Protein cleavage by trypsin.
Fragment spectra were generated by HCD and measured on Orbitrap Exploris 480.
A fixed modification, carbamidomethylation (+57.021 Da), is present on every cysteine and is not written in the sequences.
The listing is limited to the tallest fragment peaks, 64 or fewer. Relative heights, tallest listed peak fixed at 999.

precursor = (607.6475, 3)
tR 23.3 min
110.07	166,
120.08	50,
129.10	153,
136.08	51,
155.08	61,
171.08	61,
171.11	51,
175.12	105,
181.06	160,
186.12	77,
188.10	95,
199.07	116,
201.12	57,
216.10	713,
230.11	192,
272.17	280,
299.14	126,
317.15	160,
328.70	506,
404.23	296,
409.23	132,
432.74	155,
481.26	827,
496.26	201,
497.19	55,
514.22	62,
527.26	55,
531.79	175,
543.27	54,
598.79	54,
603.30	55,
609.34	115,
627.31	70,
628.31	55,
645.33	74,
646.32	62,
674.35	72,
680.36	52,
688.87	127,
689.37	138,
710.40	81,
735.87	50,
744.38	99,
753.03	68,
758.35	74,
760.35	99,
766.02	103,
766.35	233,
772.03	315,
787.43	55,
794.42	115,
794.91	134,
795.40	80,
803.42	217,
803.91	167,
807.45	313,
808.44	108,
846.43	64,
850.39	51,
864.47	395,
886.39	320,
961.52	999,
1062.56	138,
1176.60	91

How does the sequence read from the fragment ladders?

The precursor at m/z 607.6475, charge 3+, has a neutral mass of 1819.921 Da.

y-ion series, C-terminus onward, starting at 19.018 (water plus a proton):
y1 175.12: +156.10 = R
y2 272.17: +97.05 = P
y3 409.23: +137.06 = H
y4 496.26: +87.03 = S
y5 609.34: +113.08 = L/I
y6 710.40: +101.06 = T
y7 807.45: +97.05 = P
y8 864.47: +57.02 = G
y9 961.52: +97.05 = P
y10 1062.56: +101.04 = T
y11 1176.60: +114.04 = N
Subtracting the last y ion from MH+: 644.33 = a gap of unknown composition

The b ions, taken from the N-terminus, build up from a proton (1.007):
b2 216.10: +215.09 = maybe N + T, or Q + S; order not shown
b3 317.15: +101.05 = T
b ion 645.33: +328.18 = a gap of unknown composition

Putting the steps together: <gap 215.09>T<gap 328.18>NTPGPTLSHPR. This is not a full sequence. Each L may be isoleucine.

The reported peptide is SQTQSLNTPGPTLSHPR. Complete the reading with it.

SQ weighs 215.091, for the gap of 215.09.
QSL weighs 328.175, for the gap of 328.18.
Calculated mass 1819.918 Da; observed 1819.921 Da.

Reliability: 99%
Marked peaks:
- 110.07: immonium H
- 155.08: internal-PG
- 175.12: y1
- 188.10: a2
- 199.07: b2-NH3
- 201.12: internal-SL
- 216.10: b2
- 230.11: internal-QT
- 272.17: y2
- 299.14: b3-H2O
- 317.15: b3
- 404.23: y7^2+
- 409.23: y3
- 432.74: y8^2+
- 481.26: y9^2+
- 496.26: y4
- 514.22: b5-H2O
- 531.79: y10^2+
- 609.34: y5
- 627.31: b6-H2O
- 645.33: b6
- 680.36: y13-NH3^2+
- 688.87: y13^2+
- 689.37: y13^2+ isotope
- 710.40: y6
- 744.38: y14-NH3^2+
- 794.42: y15-H2O^2+
- 794.91: y15-NH3^2+
- 803.42: y15^2+
- 807.45: y7
- 864.47: y8
- 961.52: y9
- 1062.56: y10
- 1176.60: y11